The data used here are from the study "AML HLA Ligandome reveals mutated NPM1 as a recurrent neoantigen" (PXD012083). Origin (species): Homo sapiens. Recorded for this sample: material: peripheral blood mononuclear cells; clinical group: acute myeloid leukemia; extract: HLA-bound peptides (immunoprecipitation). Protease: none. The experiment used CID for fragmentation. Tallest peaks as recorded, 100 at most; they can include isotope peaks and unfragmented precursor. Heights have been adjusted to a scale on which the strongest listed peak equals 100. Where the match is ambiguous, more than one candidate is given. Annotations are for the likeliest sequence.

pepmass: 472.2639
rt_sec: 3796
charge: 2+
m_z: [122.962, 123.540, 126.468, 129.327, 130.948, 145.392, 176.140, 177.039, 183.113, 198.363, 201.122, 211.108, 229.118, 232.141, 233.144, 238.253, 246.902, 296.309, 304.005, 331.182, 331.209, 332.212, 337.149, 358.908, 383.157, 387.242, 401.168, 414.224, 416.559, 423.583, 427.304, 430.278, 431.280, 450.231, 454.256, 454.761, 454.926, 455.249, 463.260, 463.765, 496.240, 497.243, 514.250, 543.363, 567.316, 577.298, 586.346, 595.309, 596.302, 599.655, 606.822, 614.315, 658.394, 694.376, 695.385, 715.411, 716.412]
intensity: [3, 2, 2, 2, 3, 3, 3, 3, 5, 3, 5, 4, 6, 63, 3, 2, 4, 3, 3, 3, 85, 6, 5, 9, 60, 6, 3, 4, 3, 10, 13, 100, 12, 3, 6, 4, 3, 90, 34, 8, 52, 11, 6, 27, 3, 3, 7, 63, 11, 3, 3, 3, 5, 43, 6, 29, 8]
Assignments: {"232.14": "y2", "331.21": "y3", "430.28": "y4", "543.36": "y5", "658.39": "y6", "715.41": "y7", "229.12": "b2", "401.17": "b4", "514.25": "b5", "211.11": "b2-18", "383.16": "b4-18", "496.24": "b5-18", "595.31": "b6-18", "694.38": "b7-18", "201.12": "a2", "463.26": "precursor-18^2", "233.14": "y2 M+1", "332.21": "y3 M+1", "431.28": "y4 M+1", "463.77": "precursor-18^2 M+1", "497.24": "b5-18 M+1", "695.39": "b7-18 M+1", "716.41": "y7 M+1"}
Ranking:
1. EVGDIVVGR - 99%
Modified residues: none | Monoisotopic mass: 942.5134 Da | Precursor error: -0.2 ppm | Matched intensity: 74% | Backbone bonds with an ion: 6 of 8 | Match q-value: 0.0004 | Protein match: Exosome complex component RRP4 (EXOSC2, Q13868) | Position in protein: 79-87 | Species: Homo sapiens | Order not fixed by the main ion series: E1-V2, G8-R9